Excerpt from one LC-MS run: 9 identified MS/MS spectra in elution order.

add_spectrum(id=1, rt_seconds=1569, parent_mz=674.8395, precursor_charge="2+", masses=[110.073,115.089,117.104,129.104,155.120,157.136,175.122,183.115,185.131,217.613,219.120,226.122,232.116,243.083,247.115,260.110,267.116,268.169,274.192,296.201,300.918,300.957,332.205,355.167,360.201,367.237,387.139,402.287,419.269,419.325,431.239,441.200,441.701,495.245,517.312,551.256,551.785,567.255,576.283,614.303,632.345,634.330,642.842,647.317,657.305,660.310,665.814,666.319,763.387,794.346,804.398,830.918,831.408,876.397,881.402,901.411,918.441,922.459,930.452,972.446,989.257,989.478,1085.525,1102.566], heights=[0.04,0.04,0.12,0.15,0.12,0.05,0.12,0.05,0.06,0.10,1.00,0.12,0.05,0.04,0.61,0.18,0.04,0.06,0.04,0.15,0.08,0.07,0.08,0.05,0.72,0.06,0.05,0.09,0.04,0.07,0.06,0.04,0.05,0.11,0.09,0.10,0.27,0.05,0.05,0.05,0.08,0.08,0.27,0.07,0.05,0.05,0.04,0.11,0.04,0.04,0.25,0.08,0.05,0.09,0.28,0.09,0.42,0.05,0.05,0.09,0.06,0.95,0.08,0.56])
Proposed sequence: M(+15.99)VIANGDDDKVR
Match probability: 0.99
Mass error: +14.2 ppm
From protein: UDP-N-acetylmuramate--L-alanine ligase (murC, A0A1D2KZZ0)
Residues: 199-210
Protein's organism: Brochothrix thermosphacta
Residues whose order the peaks leave open: M1-V2, G6-D7
What each peak is:
- y1, 175.122
- y2, 274.192
- y3, 402.287
- y4, 517.312
- y5, 632.345
- y7, 804.398
- y8, 918.441
- y9, 989.478
- y9^2, 495.245
- y10, 1102.566
- y10^2, 551.785
- b2, 247.115
- b3, 360.201
- b4, 431.239
- y8-NH3, 901.411
- y9-NH3, 972.446
- b2-CH4SO, 183.115
- b3-CH4SO, 296.201
- b4-CH4SO, 367.237
- a2, 219.120
- a3, 332.205
- precursor-CH4SO^2, 642.842
- int(IA-CO), 157.136
- int(IA), 185.131

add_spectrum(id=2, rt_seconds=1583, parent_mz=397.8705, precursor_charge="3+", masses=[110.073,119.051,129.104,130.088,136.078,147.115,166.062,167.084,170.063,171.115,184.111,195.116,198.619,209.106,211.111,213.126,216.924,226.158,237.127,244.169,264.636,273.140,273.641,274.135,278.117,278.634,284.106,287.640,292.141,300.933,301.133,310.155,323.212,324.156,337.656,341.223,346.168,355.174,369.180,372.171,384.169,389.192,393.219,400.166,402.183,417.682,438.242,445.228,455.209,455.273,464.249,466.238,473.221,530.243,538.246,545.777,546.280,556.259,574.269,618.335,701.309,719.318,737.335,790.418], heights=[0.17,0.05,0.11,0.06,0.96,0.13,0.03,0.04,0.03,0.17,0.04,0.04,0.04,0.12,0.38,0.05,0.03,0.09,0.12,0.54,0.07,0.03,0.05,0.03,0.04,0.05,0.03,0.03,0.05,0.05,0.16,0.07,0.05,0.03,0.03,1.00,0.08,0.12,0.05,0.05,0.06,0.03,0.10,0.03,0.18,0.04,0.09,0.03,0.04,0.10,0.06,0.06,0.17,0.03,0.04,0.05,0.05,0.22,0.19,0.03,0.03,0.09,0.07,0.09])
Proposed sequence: TYHATYNPPK
Match probability: 0.99
Mass error: +14.8 ppm
From protein: Adenylate kinase (adk, A0A1D2KD15)
Residues: 136-145
Protein's organism: Brochothrix thermosphacta
Residues whose order the peaks leave open: none
What each peak is:
- y1, 147.115
- y2, 244.169
- y3, 341.223
- y3^2, 171.115
- y4, 455.273
- y5, 618.335
- y7, 790.418
- y8^2, 464.249
- y9^2, 545.777
- b3, 402.183
- b4, 473.221
- b5, 574.269
- b5^2, 287.640
- b6, 737.335
- y1-H2O, 129.104
- y1-NH3, 130.088
- y2-H2O, 226.158
- y3-H2O, 323.212
- y4-NH3, 438.242
- b3-H2O, 384.169
- b4-H2O, 455.209
- b5-H2O, 556.259
- b5-H2O^2, 278.634
- b6-H2O, 719.318
- b7-NH3^2, 417.682
- a2, 237.127
- a4, 445.228
- int(PP), 195.116
- int(HA), 209.106
- int(YH-CO), 273.140
- int(YN), 278.117
- int(YH), 301.133
- int(HAT), 310.155
- int(YHA), 372.171
- immonium H, 110.073
- immonium Y, 136.078
- y9^2 13C, 546.280

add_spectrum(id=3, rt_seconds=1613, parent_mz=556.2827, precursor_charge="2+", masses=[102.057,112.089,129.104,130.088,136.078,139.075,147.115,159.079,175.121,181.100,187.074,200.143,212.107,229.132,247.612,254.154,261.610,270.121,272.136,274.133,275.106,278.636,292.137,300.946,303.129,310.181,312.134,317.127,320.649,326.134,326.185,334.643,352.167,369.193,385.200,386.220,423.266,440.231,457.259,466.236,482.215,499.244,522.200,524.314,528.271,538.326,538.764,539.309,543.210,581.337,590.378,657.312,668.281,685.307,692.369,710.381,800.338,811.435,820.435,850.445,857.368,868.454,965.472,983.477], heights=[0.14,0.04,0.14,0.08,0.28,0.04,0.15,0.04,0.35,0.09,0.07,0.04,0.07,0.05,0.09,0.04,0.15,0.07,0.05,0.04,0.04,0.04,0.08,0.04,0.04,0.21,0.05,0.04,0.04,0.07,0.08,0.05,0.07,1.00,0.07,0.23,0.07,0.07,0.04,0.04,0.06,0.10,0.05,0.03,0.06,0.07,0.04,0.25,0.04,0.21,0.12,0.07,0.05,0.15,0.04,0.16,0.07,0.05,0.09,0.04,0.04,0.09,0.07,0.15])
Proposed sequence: YQDDPAFKK
Match probability: 0.90
Mass error: +14.6 ppm
From protein: Tryptophan synthase beta chain (trpB, A0A1D2K6U1)
Residues: 38-46
Protein's organism: Brochothrix thermosphacta
Residues whose order the peaks leave open: Y1-Q2, P5-K8
What each peak is:
- y1, 147.115
- y5, 590.378
- y7, 820.435
- y1-NH3, 130.088
- y8-NH3^2, 466.236
- b2-NH3, 275.106
- immonium Y, 136.078

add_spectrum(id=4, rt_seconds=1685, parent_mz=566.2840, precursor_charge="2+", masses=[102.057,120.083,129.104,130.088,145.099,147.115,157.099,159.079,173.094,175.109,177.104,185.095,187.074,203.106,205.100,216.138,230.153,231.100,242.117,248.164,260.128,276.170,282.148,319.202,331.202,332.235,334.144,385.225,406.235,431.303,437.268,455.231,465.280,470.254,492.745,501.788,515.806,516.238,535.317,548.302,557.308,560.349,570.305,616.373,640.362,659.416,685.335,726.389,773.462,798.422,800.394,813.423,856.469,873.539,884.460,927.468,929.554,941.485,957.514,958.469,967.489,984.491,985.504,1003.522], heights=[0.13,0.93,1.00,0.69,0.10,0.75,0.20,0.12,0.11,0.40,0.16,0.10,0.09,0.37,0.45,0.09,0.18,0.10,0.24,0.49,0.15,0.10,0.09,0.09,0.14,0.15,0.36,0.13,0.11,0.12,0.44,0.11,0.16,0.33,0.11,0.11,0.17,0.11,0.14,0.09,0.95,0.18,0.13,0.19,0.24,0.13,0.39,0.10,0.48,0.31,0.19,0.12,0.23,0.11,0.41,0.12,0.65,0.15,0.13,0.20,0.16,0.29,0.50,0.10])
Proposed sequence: FGEIDNAHTK
Match probability: 0.99
Mass error: +15.7 ppm
From protein: Phosphoribosylformylglycinamidine synthase subunit PurL (purL, A0A1D2LE28)
Residues: 139-148
Protein's organism: Brochothrix thermosphacta
Residues whose order the peaks leave open: N6-A7
What each peak is:
- y1, 147.115
- y2, 248.164
- y3, 385.225
- y5, 570.305
- y6, 685.335
- y7, 798.422
- y8, 927.468
- y9, 984.491
- y9^2, 492.745
- b2, 205.100
- b3, 334.144
- y1-H2O, 129.104
- y1-NH3, 130.088
- y2-H2O, 230.153
- y8-H2O^2, 455.231
- a2, 177.104
- immonium E, 102.057
- immonium F, 120.083
Apparently also in the isolation window: TTGVNVEVGKK (2+, m/z 566.33): b2 203.106, b3 260.128, y3 332.235, y4 431.303, y5 560.349, y6 659.416, y7 773.462, y9 929.554

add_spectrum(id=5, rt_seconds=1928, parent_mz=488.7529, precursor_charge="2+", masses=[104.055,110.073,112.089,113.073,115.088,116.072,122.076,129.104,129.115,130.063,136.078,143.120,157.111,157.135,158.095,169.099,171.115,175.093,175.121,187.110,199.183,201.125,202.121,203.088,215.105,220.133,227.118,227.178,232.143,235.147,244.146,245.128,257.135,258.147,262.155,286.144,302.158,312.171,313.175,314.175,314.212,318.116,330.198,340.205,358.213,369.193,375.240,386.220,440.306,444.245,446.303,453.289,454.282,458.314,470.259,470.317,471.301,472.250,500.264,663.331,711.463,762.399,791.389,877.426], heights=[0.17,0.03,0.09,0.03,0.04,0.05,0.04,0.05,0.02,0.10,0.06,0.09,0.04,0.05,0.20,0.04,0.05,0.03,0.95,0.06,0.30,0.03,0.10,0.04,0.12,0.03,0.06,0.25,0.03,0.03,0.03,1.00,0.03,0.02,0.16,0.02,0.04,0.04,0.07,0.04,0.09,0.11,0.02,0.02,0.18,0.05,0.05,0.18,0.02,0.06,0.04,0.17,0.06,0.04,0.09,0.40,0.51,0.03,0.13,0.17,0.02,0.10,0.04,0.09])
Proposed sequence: VDVYNPGGR
Match probability: 0.99
Mass error: +14.2 ppm
From protein: Diaminopimelate epimerase (dapF, A0A1D2LWM3)
Residues: 250-258
Protein's organism: Brochothrix thermosphacta
Residues whose order the peaks leave open: P6-G7
What each peak is:
- y1, 175.121
- y2, 232.143
- y4, 386.220
- y5, 500.264
- y6, 663.331
- y7, 762.399
- y8, 877.426
- b2, 215.105
- b3, 314.175
- y1-H2O, 157.111
- y1-NH3, 158.095
- y4-NH3, 369.193
- a2, 187.110
- immonium R-NH3, 112.089
- immonium R, 129.115
- immonium Y, 136.078

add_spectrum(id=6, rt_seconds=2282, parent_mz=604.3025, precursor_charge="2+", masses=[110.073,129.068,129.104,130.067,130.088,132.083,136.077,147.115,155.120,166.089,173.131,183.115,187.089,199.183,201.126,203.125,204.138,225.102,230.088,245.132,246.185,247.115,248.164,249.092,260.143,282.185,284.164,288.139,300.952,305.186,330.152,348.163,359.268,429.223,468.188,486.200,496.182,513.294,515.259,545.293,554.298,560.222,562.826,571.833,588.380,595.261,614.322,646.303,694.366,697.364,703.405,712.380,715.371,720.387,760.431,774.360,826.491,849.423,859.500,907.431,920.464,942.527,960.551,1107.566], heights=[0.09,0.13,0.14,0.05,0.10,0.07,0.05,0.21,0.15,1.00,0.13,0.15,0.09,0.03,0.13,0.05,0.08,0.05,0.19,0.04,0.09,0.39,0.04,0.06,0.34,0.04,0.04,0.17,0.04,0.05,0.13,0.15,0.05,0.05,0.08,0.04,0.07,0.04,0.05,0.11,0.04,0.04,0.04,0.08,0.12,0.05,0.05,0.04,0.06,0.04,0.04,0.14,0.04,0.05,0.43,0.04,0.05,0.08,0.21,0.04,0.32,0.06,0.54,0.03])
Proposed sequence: TWAEC(+57.02)QALTK
Match probability: 0.90
Mass error: +16.7 ppm
Residues whose order the peaks leave open: T1-W2, C5-L8
What each peak is:
- y1, 147.115
- y2, 248.164
- y6, 720.387
- y7, 849.423
- y8, 920.464
- b2, 288.139
- y1-H2O, 129.104
- y1-NH3, 130.088
- a2, 260.143
Apparently also in the isolation window: VM(+15.99)TVGDTQLVK (2+, m/z 603.83): y2 246.185, b2 247.115, b3 348.163, y3 359.268, y5 588.380, y6 703.405, y7 760.431, y8 859.500, y9 960.551

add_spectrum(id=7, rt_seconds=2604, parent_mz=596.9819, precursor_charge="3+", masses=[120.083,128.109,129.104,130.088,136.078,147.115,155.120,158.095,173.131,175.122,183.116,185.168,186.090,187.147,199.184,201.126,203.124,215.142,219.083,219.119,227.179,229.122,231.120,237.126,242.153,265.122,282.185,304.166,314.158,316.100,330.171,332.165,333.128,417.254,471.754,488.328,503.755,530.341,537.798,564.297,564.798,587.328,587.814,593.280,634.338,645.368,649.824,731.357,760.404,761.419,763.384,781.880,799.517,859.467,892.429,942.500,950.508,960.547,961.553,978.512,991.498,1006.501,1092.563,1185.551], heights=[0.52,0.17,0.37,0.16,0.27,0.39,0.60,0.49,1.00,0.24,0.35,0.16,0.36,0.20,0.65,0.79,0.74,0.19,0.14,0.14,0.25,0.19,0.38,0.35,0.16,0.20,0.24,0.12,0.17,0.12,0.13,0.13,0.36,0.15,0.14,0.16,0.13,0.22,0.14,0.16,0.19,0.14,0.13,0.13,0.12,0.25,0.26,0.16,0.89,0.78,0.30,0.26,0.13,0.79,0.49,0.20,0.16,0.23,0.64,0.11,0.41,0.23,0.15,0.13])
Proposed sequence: LLTYLDEEHIQGTEK
Match probability: 0.90
Mass error: +16.6 ppm
From protein: histidine kinase (kdpD, A0A1D2KNF9)
Residues: 246-260
Protein's organism: Brochothrix thermosphacta
Residues whose order the peaks leave open: D6-E14
What each peak is:
- y1, 147.115
- y10, 1185.551
- y10^2, 593.280
- y11^2, 649.824
- y12^2, 731.357
- y13^2, 781.880
- b2, 227.179
- y1-H2O, 129.104
- y1-NH3, 130.088
- a2, 199.184
- immonium Y, 136.078

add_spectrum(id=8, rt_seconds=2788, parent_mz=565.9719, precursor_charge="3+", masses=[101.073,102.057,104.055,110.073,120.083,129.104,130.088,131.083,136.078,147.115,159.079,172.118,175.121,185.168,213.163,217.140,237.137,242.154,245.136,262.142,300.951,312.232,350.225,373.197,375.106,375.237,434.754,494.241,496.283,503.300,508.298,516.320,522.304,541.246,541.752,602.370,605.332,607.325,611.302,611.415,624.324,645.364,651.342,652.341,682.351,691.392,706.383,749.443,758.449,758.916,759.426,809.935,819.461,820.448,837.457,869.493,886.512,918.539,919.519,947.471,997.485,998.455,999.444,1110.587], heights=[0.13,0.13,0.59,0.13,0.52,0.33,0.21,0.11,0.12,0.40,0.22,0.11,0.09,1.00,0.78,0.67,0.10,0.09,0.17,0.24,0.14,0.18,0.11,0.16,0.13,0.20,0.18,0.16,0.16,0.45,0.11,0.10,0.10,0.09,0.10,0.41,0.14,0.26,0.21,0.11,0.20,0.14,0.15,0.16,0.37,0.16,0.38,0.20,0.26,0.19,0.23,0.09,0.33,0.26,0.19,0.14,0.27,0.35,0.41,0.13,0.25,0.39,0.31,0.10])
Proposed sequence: LNHELPNEFVQLSR
Match probability: 0.99
Mass error: +11.7 ppm
Residues whose order the peaks leave open: L1-E4, P6-E8, L12-S13
What each peak is:
- y1, 175.121
- y3, 375.237
- y4, 503.300
- y5, 602.370
- y6, 749.443
- b4, 494.241
- b5, 607.325
- b8, 947.471
- immonium Q, 101.073
- immonium E, 102.057
- immonium H, 110.073
- immonium F, 120.083

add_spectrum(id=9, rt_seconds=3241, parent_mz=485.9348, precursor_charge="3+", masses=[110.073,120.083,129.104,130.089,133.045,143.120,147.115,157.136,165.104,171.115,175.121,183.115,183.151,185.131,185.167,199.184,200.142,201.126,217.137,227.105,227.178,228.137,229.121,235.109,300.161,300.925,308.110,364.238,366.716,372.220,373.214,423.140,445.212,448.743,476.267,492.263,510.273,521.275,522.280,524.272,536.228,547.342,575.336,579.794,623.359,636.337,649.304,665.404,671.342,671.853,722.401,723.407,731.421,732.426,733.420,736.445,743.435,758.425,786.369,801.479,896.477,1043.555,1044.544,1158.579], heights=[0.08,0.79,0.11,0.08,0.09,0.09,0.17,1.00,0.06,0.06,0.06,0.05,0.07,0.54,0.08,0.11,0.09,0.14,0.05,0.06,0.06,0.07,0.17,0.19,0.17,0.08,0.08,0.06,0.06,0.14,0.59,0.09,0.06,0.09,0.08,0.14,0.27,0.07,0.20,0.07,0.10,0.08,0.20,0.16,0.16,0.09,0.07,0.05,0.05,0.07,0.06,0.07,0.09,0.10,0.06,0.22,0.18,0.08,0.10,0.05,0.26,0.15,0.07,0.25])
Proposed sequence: IAIDFC(+57.02)LIHPEK
Match probability: 0.99
Mass error: +16.1 ppm
Residues whose order the peaks leave open: P10-E11
What each peak is:
- y1, 147.115
- y3, 373.214
- y4, 510.273
- y5, 623.359
- y6, 736.445
- y7, 896.477
- y7^2, 448.743
- y8, 1043.555
- y8^2, 522.280
- y9, 1158.579
- y9^2, 579.794
- y10^2, 636.337
- y11^2, 671.853
- b2, 185.131
- y1-H2O, 129.104
- y1-NH3, 130.089
- y4-H2O, 492.263
- a2, 157.136
- int(LI-CO), 199.184
- int(ID-CO), 201.126
- int(PE), 227.105
- int(LI), 227.178
- int(ID), 229.121
- int(AID), 300.161
- int(FC(+57.02)), 308.110
- int(LIH), 364.238
- int(DFC(+57.02)), 423.140
- int(C(+57.02)LIH), 524.272
- int(IDFC(+57.02)), 536.228
- immonium H, 110.073
- immonium F, 120.083
- immonium C(cam), 133.045

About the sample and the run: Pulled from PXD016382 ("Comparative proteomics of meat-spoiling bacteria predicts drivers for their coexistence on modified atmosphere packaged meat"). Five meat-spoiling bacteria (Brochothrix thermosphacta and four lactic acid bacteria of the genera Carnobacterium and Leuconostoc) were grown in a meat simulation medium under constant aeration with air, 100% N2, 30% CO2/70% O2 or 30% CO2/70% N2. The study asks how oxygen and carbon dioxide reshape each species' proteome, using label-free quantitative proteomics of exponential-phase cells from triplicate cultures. The sample: material: bacterial cells; medium: meat simulation medium; time: exponential growth phase. Proteins were proteolysed with trypsin. Instrument and fragmentation method: Q Exactive HF-X, HCD.